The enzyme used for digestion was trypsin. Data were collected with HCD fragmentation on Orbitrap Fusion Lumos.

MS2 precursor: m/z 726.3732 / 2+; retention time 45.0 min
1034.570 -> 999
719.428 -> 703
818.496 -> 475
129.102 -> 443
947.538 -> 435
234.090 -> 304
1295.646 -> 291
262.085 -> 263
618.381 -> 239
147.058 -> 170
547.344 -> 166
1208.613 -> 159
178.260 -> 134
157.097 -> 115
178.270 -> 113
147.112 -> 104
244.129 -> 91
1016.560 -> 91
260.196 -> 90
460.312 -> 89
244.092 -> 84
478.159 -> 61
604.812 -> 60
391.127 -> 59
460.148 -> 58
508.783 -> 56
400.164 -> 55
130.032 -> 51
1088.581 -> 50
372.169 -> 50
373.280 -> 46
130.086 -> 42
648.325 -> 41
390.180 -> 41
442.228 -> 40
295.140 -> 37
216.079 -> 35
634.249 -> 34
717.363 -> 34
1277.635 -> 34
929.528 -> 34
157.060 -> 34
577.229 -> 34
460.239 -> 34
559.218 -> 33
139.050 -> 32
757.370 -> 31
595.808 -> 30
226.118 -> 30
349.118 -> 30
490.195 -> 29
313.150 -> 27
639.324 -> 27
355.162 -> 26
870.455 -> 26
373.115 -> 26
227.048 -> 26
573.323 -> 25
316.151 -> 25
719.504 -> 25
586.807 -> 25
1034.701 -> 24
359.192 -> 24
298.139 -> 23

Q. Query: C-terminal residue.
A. Lysine (K)

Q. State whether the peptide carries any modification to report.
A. Affirmative: propionamide on C4.

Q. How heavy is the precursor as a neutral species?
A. M = (m/z − 1.00728) × 2 = 1450.732 Da.

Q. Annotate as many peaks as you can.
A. 129.102 is a2 | 130.086 is y1-NH3 | 147.112 is y1 | 157.097 is b2 | 226.118 is b3-H2O | 234.090 is internal SC[Propionamide]-CO | 244.129 is b3 | 260.196 is y2 | 262.085 is internal SC[Propionamide] | 298.139 is internal SEV-H2O | 316.151 is internal SEV | 349.118 is internal SC[Propionamide]S | 359.192 is internal VTAS | 373.115 is internal C[Propionamide]SE-H2O | 373.280 is y3 | 391.127 is internal C[Propionamide]SE | 400.164 is b4-H2O | 460.312 is y4 | 478.159 is internal SC[Propionamide]SE | 490.195 is internal C[Propionamide]SEV | 508.783 is y10-H2O 2+ | 547.344 is y5 | 595.808 is y11-H2O 2+ | 604.812 is y11 2+ | 618.381 is y6 | 634.249 is b6 | 639.324 is y12-H2O 2+ | 648.325 is y12 2+ | 717.363 is precursor-H2O 2+ | 719.428 is y7 | 818.496 is y8 | 929.528 is y9-H2O | 947.538 is y9 | 1016.560 is y10-H2O | 1034.570 is y10 | 1208.613 is y11 | 1277.635 is y12-H2O | 1295.646 is y12

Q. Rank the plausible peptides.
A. GVSC[Propionamide]SEVTASSLIK (0.90)

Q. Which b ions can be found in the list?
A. b2, b3 and b6.

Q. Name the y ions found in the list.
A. y1, y2, y3, y4, y5, y6, y7, y8, y9, y10, y11 and y12.

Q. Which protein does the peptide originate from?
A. Adducin 2 (ADD2, A0A096N0H9, Papio anubis), residues 174 to 187.